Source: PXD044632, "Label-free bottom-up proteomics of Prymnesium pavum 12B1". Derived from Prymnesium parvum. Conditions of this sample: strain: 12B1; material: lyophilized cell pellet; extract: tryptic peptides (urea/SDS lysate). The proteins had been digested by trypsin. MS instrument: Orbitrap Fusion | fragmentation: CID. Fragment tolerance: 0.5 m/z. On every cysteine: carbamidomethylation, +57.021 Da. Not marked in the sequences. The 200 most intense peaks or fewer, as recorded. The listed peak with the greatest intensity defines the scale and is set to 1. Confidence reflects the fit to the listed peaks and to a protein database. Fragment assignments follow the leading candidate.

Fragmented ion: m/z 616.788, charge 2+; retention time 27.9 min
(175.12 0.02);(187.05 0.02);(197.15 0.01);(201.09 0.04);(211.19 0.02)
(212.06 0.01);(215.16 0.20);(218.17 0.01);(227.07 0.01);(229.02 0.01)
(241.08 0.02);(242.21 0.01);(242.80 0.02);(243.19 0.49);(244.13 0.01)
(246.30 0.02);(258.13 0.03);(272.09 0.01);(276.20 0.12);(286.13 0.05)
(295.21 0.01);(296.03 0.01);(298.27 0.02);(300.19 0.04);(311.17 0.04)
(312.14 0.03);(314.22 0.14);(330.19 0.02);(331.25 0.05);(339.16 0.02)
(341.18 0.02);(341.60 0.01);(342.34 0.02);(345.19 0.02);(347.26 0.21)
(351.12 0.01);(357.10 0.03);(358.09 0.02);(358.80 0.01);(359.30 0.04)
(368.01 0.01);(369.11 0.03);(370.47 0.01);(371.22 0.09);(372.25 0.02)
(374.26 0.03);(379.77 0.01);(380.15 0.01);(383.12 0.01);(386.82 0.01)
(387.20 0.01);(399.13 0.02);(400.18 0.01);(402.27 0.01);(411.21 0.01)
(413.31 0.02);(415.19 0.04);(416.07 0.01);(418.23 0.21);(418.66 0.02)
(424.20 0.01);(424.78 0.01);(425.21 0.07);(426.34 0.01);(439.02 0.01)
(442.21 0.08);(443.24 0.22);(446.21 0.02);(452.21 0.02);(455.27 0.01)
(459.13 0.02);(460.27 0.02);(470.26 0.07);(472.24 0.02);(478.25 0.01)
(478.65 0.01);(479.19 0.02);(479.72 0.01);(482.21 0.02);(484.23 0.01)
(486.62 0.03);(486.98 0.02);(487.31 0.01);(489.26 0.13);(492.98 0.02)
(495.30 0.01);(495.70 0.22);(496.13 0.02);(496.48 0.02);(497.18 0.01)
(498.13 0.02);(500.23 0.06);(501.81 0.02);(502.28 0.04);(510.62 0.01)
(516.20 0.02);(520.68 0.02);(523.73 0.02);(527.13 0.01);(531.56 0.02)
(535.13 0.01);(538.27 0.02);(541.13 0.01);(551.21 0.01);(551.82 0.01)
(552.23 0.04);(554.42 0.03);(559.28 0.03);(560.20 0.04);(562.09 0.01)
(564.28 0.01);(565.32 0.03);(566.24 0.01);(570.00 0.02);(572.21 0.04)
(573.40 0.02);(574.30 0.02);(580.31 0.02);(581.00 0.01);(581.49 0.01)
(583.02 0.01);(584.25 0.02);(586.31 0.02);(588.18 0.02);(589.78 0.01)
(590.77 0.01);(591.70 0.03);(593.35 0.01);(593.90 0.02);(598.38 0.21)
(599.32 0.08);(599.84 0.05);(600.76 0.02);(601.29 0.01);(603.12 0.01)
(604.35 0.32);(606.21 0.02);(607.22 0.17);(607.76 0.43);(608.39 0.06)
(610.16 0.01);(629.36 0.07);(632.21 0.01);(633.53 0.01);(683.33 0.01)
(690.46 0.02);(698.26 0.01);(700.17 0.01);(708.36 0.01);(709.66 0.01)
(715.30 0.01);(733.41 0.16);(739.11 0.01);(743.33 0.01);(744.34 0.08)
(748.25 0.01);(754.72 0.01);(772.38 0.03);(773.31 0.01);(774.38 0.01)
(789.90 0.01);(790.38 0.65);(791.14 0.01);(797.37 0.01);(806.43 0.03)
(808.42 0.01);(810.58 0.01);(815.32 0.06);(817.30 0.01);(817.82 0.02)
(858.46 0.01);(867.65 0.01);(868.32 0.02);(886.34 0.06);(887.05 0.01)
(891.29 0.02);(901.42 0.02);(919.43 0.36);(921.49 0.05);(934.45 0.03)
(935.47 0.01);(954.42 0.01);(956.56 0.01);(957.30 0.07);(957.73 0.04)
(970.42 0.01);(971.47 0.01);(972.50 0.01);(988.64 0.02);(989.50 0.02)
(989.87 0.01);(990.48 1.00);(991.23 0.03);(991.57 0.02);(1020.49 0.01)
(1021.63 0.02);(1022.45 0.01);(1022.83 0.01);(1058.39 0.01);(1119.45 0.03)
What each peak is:
a2: 215.16
b2: 243.19
y2-H2O: 258.13
y2: 276.20
a3: 286.13
b3: 314.22
y3: 347.26
a4: 415.19
y4: 418.23
b4-H2O: 425.21
b4-H2O iso1: 426.34
b4: 443.24
y9++: 460.27
b5-H2O: 482.21
y5: 489.26
y10++: 495.70
b5: 500.23
y6-H2O: 586.31
y6: 604.35
parent-H2O++: 607.76
b6: 629.36
y7: 733.41
b7: 744.34
y8-H2O: 772.38
y8-H2O iso1: 773.31
y8: 790.38
b8: 815.32
b9-H2O: 868.32
b9: 886.34
y9: 919.43
y10: 990.48
y11: 1119.45
Peptide matches: {"LEAEGEDAAATR": "very high"}
Molecular formula: C49H81N15O22
Calculated mass: 1231.5681 Da
Bond coverage: 10 of 11
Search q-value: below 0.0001
Source protein: DUF1995 domain-containing protein (AB1Y20_022215, A0AB34JIP4)
Position in protein: 232-243
Organism: Prymnesium parvum
Order taken from the database: T11-R12